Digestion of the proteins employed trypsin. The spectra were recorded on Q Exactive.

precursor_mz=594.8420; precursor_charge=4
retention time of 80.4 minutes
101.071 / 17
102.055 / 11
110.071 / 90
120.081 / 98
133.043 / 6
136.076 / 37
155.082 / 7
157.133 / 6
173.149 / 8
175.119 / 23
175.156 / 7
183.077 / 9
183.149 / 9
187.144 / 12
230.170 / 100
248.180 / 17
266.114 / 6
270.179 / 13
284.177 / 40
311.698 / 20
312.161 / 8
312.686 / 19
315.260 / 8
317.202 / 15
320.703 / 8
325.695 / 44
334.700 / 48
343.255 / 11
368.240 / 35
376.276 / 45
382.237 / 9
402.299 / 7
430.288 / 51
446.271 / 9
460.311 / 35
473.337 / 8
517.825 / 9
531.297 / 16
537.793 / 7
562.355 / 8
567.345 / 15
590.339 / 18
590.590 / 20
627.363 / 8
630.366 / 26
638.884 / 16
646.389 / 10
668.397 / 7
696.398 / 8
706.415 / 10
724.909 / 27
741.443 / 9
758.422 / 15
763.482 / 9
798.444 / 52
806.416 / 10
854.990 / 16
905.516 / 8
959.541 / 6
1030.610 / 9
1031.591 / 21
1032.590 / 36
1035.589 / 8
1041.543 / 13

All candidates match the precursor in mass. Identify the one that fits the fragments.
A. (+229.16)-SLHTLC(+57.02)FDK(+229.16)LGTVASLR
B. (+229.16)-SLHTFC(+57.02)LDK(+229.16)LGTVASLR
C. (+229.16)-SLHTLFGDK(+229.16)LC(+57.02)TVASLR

C, that is, (+229.16)-SLHTLFGDK(+229.16)LC(+57.02)TVASLR. Matched b and y ions per candidate: 12 for A, 11 for B and 16 for C.

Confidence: 0.99
Assignments:
m/z 175.12: y1 +R
m/z 446.27: y4 +ASL
m/z 646.39: y6 +TV
m/z 806.42: y7 +C(+57.02)
m/z 638.88: y9++ +K(+229.16)L
m/z 696.40: y10++ +D
m/z 724.91: y11++ +G
m/z 798.44: y12++ +F
m/z 854.99: y13++ +L
m/z 905.52: y14++ +T
m/z 317.20: b1 +(+229.16)-S
m/z 430.29: b2 +L
m/z 567.35: b3 +H
m/z 284.18: b3++
m/z 668.40: b4 +T
m/z 334.70: b4++
m/z 630.37: y9-NH3++
m/z 325.70: b4-H2O++
m/z 382.24: b5-H2O++
m/z 590.34: precursor-H2O++++
m/z 590.59: precursor-NH3++++
m/z 110.07: immonium H
m/z 120.08: immonium F
m/z 133.04: immonium C(cam)
m/z 230.17: whole tag